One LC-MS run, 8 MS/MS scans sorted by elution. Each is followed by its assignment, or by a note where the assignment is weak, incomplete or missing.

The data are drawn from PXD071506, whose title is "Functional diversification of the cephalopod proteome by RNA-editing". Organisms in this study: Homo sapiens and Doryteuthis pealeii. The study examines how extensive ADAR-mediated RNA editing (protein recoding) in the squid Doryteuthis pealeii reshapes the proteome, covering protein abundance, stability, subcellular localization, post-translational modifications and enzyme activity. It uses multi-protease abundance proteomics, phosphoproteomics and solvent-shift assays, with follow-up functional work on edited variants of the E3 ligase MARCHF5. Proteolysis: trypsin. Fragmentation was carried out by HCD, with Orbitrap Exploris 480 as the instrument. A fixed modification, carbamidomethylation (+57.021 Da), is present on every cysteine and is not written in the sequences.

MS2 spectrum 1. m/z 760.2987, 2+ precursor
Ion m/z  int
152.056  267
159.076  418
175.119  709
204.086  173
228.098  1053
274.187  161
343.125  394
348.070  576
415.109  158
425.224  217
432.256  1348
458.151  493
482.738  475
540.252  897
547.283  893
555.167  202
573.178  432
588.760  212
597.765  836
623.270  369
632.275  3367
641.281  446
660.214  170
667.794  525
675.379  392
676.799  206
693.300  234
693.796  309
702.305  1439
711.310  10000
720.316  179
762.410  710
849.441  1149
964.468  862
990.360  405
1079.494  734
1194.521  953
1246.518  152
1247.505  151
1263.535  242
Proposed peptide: SAS(ph)DDDSSKDGTVR (prob. 98%)
Ion assignments: 159.08 b2+ | 175.12 y1+ | 228.10 b3-H3PO4+ | 274.19 y2+ | 343.13 b4-H3PO4+ | 425.22 y8++ | 432.26 y4+ | 458.15 b5-H3PO4+ | 482.74 y9++ | 540.25 y10++ | 547.28 y5+ | 588.76 y11-H2O++ | 597.77 y11++ | 632.28 y12-H3PO4++ | 660.21 b7-H3PO4+ | 667.79 y13-H3PO4++ | 675.38 y6+ | 711.31 precursor-H3PO4++ | 762.41 y7+ | 849.44 y8+ | 964.47 y9+ | 990.36 b10-H3PO4+ | 1079.49 y10+ | 1194.52 y11+ | 1247.51 b13-H3PO4+ | 1263.54 y12-H3PO4+

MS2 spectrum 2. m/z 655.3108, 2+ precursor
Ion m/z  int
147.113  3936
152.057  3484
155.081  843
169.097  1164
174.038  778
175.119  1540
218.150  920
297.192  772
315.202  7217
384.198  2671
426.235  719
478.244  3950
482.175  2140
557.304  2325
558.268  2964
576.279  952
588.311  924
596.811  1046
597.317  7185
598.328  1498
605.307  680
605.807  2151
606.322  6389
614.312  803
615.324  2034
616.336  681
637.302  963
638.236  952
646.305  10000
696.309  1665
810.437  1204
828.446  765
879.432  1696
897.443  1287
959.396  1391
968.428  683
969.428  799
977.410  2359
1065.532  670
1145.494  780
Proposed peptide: SARS(ph)PVTSEPAK (prob. 80%)
Ion assignments: 147.11 y1+ | 169.10 int PA | 218.15 y2+ | 297.19 y3-H2O+ | 315.20 y3+ | 384.20 b4-H3PO4+ | 426.24 y4-H2O+ | 482.18 b4+ | 576.28 y10++ | 606.32 precursor-H3PO4++ | 614.31 y6-H2O+ | 646.31 precursor-H2O++ | 810.44 y8-H2O+ | 828.45 y8+ | 897.44 b9-H3PO4+ | 977.41 b9-H2O+ | 1065.53 b11-H3PO4+ | 1145.49 b11-H2O+

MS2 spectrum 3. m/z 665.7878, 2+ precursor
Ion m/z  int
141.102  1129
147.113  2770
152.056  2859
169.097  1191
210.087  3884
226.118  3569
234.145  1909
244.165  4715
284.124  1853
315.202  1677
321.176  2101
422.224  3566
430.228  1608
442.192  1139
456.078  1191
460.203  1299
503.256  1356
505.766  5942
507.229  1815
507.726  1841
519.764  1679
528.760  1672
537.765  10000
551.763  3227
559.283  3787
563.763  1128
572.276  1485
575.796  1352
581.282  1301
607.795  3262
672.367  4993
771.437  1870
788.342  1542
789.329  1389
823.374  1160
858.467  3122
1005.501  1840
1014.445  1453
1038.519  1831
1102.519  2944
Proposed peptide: ASS(ph)M(ox)SVLHTSSK (prob. 95%)
Ion assignments: 147.11 y1+ | 234.15 y2+ | 321.18 y3+ | 422.22 y4+ | 503.26 y9++ | 537.77 y10-H3PO4++ | 559.28 y5+ | 581.28 y11-H3PO4++ | 672.37 y6+ | 771.44 y7+ | 858.47 y8+ | 1005.50 y9+

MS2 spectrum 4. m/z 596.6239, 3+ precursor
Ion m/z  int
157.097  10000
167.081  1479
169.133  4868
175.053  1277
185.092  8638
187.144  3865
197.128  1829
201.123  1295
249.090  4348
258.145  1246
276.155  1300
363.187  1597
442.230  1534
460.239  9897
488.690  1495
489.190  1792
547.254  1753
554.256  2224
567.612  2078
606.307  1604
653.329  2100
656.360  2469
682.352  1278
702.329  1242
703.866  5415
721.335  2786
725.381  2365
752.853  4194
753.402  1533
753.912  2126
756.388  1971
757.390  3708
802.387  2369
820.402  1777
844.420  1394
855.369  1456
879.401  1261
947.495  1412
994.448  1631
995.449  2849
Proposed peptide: SPVTSEHVKS(ph)PVPSEK (prob. 90%) / SPVTS(ph)EHVKSPVPSEK (prob. 5%)
The site of the modification is ambiguous.
Ion assignments, assuming the first: 157.10 a2+ | 167.08 b2-H2O+ | 169.13 int PV-CO | 185.09 b2+ | 197.13 int PV | 201.12 int VT | 258.15 y2-H2O+ | 276.16 y2+ | 363.19 y3+ | 442.23 y4-H2O+ | 460.24 y4+ | 567.61 y15+++ | 656.36 y6+ | 702.33 y12++ | 703.87 y13-H3PO4++ | 725.38 y7-H3PO4+ | 752.85 y13++ | 753.40 y14-H3PO4++ | 802.39 y14++ | 947.50 b9-H2O+

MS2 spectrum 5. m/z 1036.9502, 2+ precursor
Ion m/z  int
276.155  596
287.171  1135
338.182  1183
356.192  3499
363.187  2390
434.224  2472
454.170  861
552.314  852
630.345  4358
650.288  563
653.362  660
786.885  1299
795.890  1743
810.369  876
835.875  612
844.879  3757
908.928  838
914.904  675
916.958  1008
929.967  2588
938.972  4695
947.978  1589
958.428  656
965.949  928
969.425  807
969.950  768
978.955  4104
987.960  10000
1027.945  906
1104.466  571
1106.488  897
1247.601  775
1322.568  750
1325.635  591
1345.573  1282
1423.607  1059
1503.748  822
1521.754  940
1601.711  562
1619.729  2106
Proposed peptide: SAKS(ph)PVTSEHATS(ph)PVASEK (prob. 95%)
Ion assignments: 276.16 y2+ | 287.17 b3+ | 356.19 b4-H3PO4+ | 363.19 y3+ | 434.22 y4+ | 454.17 b4+ | 552.31 b6-H3PO4+ | 630.35 y6+ | 650.29 b6+ | 653.36 b7-H3PO4+ | 810.37 y15++ | 844.88 y16-H3PO4++ | 908.93 y17-H3PO4++ | 914.90 b18-H3PO4++ | 969.43 y9+ | 987.96 precursor-H3PO4++ | 1027.95 precursor-H2O++ | 1104.47 b10+ | 1106.49 y10+ | 1322.57 y12+ | 1325.64 y13-H3PO4+ | 1345.57 b13-H3PO4+ | 1423.61 y13+ | 1521.75 y15-H3PO4+ | 1601.71 y15-H2O+ | 1619.73 y15+

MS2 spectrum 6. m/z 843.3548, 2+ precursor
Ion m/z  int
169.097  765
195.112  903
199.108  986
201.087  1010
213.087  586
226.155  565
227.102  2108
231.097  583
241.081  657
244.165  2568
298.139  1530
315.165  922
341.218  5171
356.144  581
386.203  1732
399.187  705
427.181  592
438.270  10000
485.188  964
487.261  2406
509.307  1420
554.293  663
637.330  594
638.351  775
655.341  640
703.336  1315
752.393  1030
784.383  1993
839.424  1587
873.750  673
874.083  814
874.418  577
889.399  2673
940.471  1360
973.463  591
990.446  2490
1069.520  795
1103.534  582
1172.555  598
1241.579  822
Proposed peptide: VDNSS(ph)LTGESEPQSR (prob. 70%) / VDNS(ph)SLTGESEPQSR (prob. 20%)
The site of the modification is ambiguous.
Ion assignments, assuming the first: 487.26 y4+ | 703.34 y6+ | 889.40 y8+ | 990.45 y9+ | 1103.53 y10+ | 1172.56 y11-H3PO4+

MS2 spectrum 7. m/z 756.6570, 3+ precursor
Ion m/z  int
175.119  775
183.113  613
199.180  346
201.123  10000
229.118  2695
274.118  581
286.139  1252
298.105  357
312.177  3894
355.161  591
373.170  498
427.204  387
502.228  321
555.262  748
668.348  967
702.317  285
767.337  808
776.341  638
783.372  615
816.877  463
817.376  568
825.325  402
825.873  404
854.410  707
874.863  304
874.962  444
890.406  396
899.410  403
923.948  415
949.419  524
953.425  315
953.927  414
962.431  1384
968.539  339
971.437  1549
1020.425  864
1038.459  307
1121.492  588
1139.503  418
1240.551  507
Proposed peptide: DLGSFVSSHTTS(ph)DADIQDHR (prob. 85%) / DLGSFVSSHTT(ph)SDADIQDHR (prob. 10%)
The site of the modification is ambiguous.
Ion assignments, assuming the first: 175.12 y1+ | 201.12 a2+ | 229.12 b2+ | 286.14 b3+ | 312.18 y2+ | 355.16 b4-H2O+ | 373.17 b4+ | 427.20 y3+ | 502.23 b5-H2O+ | 555.26 y4+ | 668.35 y5+ | 776.34 y14-H3PO4++ | 783.37 y6+ | 825.33 y14++ | 825.87 y15-H3PO4++ | 854.41 y7+ | 874.86 y15++ | 899.41 y16-H3PO4++ | 971.44 y18-H3PO4++ | 1020.43 y18++ | 1038.46 y9-H3PO4+ | 1139.50 y10-H3PO4+ | 1240.55 y11-H3PO4+

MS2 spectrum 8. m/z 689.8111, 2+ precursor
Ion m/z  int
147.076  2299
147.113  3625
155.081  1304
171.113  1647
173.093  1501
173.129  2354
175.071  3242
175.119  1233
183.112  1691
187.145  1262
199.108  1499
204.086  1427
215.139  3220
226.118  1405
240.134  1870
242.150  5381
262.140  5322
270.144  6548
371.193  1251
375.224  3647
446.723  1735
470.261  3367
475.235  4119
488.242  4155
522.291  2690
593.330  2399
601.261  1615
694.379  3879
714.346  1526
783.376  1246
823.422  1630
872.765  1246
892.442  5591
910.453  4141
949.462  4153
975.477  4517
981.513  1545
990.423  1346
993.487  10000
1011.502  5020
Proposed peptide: SSITS(ph)ETAFIDK (prob. 75%) / SS(ph)ITSETAFIDK (prob. 10%) / S(ph)SITSETAFIDK (prob. 5%)
The site of the modification is ambiguous.
Ion assignments, assuming the first: 147.08 a2+ | 147.11 y1+ | 155.08 int TA-H2O | 173.09 int TA | 175.07 b2+ | 187.15 int IT-CO | 215.14 int IT | 262.14 y2+ | 270.14 b3-H2O+ | 371.19 b4-H2O+ | 375.22 y3+ | 446.72 y8-H3PO4++ | 522.29 y4+ | 593.33 y5+ | 694.38 y6+ | 823.42 y7+ | 892.44 y8-H3PO4+ | 990.42 y8+ | 993.49 y9-H3PO4+